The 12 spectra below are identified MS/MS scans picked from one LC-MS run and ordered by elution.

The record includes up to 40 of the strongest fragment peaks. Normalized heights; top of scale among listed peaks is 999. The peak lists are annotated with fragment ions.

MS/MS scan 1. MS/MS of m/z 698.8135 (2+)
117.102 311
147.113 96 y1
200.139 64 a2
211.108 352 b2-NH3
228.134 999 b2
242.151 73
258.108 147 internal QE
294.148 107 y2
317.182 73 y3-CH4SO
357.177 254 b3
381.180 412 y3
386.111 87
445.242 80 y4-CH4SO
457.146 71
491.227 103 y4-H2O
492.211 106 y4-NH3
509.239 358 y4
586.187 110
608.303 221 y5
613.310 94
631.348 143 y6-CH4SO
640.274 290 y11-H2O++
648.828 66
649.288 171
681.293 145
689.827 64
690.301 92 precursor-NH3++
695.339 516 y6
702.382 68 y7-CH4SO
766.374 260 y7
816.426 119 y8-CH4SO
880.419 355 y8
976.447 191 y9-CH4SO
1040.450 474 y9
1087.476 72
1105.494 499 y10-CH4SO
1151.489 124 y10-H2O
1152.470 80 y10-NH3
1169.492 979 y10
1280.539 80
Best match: VQEC(+57.02)NASVQSM(+15.99)K (secure)
Elemental formula: C54H93N17O22S2; Cleavage: one end was not made by the enzyme

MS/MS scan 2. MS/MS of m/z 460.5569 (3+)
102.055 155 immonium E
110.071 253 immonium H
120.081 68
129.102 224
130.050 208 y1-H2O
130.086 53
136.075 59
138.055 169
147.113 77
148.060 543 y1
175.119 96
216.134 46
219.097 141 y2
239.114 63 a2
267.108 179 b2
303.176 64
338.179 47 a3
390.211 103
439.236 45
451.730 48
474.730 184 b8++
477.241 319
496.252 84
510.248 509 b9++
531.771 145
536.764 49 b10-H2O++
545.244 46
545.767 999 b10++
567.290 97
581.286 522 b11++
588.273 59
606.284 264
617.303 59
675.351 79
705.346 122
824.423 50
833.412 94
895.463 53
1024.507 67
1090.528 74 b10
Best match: HEVERAPEAAAAE (secure)
Elemental formula: C57H90N18O22; Cleavage: one end was not made by the enzyme

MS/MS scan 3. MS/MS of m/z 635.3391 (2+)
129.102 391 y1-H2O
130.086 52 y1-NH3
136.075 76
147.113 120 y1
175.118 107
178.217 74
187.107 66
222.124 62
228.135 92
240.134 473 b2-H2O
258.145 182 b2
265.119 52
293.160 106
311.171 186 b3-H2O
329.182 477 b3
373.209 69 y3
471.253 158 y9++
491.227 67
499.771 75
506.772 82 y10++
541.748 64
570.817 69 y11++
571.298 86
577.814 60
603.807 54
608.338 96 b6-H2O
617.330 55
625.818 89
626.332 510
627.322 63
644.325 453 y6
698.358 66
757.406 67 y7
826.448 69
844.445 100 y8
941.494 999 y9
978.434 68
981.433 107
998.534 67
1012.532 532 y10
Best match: EKAPSLPSSPEK (secure)
Elemental formula: C55H92N14O20; Cleavage: one end was not made by the enzyme

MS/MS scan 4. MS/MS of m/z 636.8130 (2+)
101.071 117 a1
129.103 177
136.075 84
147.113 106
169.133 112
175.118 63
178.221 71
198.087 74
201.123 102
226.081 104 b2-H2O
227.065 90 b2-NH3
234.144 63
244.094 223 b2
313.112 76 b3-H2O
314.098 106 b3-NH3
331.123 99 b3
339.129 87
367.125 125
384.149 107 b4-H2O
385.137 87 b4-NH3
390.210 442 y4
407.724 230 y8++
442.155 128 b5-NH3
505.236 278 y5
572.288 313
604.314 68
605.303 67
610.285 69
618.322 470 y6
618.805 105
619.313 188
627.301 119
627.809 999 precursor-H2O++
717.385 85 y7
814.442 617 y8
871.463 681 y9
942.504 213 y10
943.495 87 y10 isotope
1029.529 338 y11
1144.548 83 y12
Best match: QDSAGPVLDGARS (secure)
Elemental formula: C51H85N17O21; Cleavage: one end was not made by the enzyme

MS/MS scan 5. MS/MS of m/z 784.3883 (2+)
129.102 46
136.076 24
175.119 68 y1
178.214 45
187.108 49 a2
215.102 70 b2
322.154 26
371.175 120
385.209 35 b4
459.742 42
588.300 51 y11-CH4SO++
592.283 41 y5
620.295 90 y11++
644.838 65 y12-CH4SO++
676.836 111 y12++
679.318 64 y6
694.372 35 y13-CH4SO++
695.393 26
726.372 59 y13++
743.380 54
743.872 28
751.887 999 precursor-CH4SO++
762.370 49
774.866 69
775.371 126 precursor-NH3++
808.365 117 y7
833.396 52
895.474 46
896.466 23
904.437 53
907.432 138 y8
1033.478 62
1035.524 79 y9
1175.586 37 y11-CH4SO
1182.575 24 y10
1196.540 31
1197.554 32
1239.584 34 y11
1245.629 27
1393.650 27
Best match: DVLGM(+15.99)KVESC(+57.02)SVAR picked at isotope +1 (secure)
Elemental formula: C63H111N19O23S2

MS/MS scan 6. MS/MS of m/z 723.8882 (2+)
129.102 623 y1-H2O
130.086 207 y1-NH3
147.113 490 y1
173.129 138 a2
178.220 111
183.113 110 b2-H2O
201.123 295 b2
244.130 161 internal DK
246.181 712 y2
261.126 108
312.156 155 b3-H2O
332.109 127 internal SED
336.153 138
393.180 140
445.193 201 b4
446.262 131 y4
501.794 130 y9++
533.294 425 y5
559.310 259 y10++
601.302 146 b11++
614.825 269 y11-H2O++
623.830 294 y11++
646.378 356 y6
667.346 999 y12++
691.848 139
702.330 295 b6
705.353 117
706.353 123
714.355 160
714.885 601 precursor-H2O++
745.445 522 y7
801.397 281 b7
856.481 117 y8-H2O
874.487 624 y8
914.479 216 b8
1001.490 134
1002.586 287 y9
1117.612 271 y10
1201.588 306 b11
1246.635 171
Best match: LSEDKEVLSAEVK (secure)
Elemental formula: C62H107N15O24; Cleavage: one end was not made by the enzyme

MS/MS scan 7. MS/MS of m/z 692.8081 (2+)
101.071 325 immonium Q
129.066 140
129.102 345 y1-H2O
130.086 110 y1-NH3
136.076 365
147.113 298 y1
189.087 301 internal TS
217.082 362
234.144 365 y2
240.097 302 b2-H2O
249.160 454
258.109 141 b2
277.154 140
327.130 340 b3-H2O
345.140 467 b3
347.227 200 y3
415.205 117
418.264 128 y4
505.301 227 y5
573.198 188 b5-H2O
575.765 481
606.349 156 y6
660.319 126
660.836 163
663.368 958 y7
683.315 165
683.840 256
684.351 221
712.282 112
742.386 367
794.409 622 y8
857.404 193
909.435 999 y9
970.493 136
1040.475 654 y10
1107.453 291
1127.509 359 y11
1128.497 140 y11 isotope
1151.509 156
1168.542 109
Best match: EQSMDMGTSALSK (secure)
Elemental formula: C54H93N15O23S2; Cleavage: one end was not made by the enzyme

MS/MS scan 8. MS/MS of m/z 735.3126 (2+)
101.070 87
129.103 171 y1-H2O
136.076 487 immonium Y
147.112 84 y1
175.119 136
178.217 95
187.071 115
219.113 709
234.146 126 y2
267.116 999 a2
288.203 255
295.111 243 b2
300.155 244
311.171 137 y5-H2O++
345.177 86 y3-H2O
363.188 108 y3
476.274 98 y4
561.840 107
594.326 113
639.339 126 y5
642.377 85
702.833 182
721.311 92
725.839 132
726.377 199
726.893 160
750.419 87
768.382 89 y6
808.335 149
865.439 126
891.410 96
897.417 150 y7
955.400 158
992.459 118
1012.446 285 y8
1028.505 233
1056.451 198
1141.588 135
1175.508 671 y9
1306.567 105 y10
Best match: YMYDEEYLESK (secure)
Elemental formula: C66H92N12O24S; Cleavage: one end was not made by the enzyme

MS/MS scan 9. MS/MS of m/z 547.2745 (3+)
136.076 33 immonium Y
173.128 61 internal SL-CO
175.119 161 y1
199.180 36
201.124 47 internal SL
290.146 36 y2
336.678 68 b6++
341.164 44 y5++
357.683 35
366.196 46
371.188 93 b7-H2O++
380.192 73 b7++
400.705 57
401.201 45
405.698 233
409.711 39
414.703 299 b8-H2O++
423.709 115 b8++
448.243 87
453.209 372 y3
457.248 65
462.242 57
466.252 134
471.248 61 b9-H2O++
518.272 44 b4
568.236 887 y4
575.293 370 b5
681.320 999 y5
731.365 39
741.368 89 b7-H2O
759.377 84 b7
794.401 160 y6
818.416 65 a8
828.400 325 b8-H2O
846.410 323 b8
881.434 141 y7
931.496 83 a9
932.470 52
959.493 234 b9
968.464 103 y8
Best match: PRTYGPSSLLDYDR (secure)
Elemental formula: C72H110N20O24

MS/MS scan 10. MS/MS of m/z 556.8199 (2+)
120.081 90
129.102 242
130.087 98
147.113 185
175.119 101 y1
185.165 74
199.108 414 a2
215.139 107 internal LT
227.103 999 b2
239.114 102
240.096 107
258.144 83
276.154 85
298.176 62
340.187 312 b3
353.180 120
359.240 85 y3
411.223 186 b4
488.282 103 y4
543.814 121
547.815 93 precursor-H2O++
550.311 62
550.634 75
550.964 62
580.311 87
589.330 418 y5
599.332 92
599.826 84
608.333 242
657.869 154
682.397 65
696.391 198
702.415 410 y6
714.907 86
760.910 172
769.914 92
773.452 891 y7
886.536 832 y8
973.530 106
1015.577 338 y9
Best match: PEIALTEALR (secure)
Elemental formula: C49H85N13O16

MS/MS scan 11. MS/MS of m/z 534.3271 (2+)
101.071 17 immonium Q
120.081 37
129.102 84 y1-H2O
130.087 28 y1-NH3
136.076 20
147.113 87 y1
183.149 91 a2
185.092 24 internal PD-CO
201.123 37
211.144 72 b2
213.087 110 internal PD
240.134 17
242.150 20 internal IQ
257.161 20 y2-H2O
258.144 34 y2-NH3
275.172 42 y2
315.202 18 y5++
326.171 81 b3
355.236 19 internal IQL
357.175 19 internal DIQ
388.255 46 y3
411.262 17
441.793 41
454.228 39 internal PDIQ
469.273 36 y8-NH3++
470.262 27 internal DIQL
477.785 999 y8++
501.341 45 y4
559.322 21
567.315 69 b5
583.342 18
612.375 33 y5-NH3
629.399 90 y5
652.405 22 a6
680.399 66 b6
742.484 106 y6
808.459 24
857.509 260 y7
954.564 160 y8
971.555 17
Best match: LPDIQLLQK (secure)
Elemental formula: C49H86N12O14; Cleavage: one end was not made by the enzyme

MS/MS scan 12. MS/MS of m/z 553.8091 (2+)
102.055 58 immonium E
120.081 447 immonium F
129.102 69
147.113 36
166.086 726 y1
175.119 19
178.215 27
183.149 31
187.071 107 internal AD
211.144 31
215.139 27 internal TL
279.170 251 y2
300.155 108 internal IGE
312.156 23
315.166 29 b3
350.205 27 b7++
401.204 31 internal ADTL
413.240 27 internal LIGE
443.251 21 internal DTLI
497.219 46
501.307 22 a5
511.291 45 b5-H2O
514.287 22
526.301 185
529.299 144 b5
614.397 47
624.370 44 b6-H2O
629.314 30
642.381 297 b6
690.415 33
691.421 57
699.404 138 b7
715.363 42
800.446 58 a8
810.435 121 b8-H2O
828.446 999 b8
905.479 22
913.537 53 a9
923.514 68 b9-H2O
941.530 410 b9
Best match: KADTLIGEIF (secure)
Elemental formula: C51H83N11O16; Cleavage: one end was not made by the enzyme

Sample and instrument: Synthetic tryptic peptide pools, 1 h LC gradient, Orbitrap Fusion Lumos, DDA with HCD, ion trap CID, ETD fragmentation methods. Sample conditions: run type: standard; material: synthetic tryptic peptide pool. Method used for fragmentation: HCD. Sample: chemically synthesised peptides.